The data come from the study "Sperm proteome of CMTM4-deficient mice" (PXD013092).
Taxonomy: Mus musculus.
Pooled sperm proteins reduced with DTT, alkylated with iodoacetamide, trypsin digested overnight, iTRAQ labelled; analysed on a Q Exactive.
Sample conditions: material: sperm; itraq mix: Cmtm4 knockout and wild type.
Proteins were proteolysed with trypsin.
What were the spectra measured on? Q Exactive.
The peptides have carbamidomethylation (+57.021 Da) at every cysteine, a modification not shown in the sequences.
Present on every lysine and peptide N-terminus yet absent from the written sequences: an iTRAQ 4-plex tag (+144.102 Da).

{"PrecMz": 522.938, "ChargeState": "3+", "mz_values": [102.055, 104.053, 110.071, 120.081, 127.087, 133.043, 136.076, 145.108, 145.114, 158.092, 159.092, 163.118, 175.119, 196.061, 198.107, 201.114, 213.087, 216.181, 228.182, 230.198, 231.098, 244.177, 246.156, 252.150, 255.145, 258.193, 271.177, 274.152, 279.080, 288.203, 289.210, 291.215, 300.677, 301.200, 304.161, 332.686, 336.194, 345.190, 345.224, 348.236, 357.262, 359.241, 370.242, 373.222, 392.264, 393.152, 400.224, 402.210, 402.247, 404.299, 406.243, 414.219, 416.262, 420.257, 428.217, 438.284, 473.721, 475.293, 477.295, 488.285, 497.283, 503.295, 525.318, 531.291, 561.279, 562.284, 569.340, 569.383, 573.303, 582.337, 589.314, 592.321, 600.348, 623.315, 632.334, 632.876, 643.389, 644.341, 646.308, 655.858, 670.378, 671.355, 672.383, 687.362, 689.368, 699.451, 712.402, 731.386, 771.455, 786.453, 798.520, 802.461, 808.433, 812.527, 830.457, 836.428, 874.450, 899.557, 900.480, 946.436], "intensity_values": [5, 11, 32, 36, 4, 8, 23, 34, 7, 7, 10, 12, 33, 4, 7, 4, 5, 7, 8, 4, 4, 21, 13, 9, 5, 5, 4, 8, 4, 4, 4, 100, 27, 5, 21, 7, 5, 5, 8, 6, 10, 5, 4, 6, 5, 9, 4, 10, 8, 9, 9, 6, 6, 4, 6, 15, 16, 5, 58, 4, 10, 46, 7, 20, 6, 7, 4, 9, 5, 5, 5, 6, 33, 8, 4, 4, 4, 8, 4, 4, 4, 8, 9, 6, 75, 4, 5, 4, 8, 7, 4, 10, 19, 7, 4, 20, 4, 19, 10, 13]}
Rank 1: TLGDTGFMPPDK
ID confidence: 99%
Other contenders: none
Mods: only the fixed ones | Formula: C64[13C]6H111N15[15N]2O21S | Calculated monoisotopic mass: 1565.8003 Da | Intensity explained: 42% | Backbone bonds with an ion: 11 of 11 | From protein: Serine/threonine-protein phosphatase PGAM5, mitochondrial (Pgam5, Q8BX10) | Position in protein: 273-284 | Taxon: Mus musculus | Measured neutral mass: 1565.792 Da | Order not shown by the fragments: none
Peaks accounted for:
104.053	M immonium
120.081	F immonium
145.108	intact tag
246.156	b1
252.150	y3^2
291.215	y1
300.677	y4^2
359.241	b2
406.243	y2
416.262	b3
503.295	y3
531.291	b4
582.337	y4-18
600.348	y4
632.334	b5
671.355	b6-18
689.368	b6
731.386	y5
808.433	a7
836.428	b7